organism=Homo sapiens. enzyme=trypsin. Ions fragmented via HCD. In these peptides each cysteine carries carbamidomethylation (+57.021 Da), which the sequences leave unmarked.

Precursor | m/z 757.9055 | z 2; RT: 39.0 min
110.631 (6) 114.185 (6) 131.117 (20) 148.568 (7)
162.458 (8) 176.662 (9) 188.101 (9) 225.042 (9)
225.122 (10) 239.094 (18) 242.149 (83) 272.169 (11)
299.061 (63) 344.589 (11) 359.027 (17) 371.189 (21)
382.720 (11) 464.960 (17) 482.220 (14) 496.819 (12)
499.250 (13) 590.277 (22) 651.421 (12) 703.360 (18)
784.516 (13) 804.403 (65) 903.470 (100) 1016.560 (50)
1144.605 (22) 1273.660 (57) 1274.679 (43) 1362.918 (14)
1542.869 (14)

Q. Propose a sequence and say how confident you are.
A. {"LQQ(deam)QIVTIENAEK": "very high, 99%"}

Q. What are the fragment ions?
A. b2-NH3 at 225.122 | b2 at 242.149 | b3 at 371.189 | b4-NH3 at 482.220 | b4 at 499.250 | y5 at 590.277 | y6 at 703.360 | y7 at 804.403 | y8 at 903.470 | y9 at 1016.560 | y11 at 1273.660

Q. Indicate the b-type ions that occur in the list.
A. b2, b3 and b4.

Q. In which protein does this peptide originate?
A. Centrosomal protein of 83 kDa (CEP83, Q9Y592), residues 451 to 463.

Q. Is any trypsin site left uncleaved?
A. No.

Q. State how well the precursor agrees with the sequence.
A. The m/z should be 757.9067 in theory, so the error is -1.5 ppm.